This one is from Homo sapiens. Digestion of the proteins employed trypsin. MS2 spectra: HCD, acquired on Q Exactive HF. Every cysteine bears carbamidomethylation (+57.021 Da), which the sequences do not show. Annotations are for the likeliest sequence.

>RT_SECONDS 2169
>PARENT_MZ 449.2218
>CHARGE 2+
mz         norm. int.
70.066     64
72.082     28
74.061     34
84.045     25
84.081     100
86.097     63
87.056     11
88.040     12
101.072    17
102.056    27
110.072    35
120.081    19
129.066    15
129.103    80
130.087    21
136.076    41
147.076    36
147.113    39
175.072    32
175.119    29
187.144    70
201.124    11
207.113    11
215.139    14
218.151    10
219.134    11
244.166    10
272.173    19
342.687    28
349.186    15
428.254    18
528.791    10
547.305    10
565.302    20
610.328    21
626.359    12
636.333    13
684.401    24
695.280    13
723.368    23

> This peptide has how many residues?
Residues: 9.

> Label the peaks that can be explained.
147.113 y1+ +K, 218.151 y2+ +A, 565.302 y5+ +FEA, 636.333 y6+ +A, 723.368 y7+ +S, 175.072 b2+ +SS, 129.103 y1-H2O+, 130.087 y1-NH3+, 201.124 y2-NH3+, 147.076 a2+, 84.045 imm. E-H2O, 84.081 imm. K-NH3, 102.056 imm. E, 120.081 imm. F

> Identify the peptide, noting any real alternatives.
SSSAFEAAK
Match probability: 0.99

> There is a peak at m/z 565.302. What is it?
Identity of m/z 565.302: y5+ - the last 5 residues (FEAAK), charge 1+.

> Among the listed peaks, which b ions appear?
b2.

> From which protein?
NEDD4-like E3 ubiquitin-protein ligase WWP1 (WWP1, Q9H0M0), residues 320 to 328.

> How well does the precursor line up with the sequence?
Calculated m/z 449.2193 implies an error of +5.7 ppm.